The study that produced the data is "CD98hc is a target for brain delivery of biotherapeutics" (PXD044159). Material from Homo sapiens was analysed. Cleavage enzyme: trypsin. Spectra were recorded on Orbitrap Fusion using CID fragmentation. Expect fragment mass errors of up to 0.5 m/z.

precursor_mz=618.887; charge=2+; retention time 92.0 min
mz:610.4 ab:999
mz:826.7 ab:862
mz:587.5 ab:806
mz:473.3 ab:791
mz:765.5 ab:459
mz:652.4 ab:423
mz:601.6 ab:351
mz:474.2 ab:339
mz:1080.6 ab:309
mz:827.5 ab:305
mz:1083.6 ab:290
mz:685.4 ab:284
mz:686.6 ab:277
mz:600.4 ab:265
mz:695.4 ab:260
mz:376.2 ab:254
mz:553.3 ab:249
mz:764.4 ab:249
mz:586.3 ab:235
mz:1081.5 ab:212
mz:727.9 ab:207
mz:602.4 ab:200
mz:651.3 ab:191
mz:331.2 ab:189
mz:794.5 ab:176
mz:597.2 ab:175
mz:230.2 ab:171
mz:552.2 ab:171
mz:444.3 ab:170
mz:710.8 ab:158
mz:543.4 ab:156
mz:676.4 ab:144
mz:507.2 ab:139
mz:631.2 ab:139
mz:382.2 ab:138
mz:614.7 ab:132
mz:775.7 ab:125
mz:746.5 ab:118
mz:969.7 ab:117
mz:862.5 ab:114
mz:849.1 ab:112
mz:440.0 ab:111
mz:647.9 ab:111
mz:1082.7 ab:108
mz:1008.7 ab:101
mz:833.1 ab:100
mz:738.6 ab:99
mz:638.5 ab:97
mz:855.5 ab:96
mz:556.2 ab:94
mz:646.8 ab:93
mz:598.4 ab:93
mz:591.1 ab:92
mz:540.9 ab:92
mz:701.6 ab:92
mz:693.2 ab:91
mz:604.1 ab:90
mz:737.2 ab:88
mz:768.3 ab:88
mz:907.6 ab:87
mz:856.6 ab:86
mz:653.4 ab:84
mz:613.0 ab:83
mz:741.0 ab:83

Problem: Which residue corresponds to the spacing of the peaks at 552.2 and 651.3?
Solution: Observed 99.1, residue mass 99.1, matched to valine (V).

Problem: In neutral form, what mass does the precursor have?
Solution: 1235.759 Da, where the mass equals 2 times (m/z − 1.00728).

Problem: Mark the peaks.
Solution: 376.2 = y1 | 382.2 = b3 | 473.3 = y2 | 474.2 = y2 isotope | 552.2 = b5 | 553.3 = y8^2 | 586.3 = y3 | 651.3 = b6 | 685.4 = y4 | 746.5 = b7-H2O | 764.4 = b7 | 855.5 = y6

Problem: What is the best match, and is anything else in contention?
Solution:
* MHLGLVIPK(+229.16) (prob. 99%)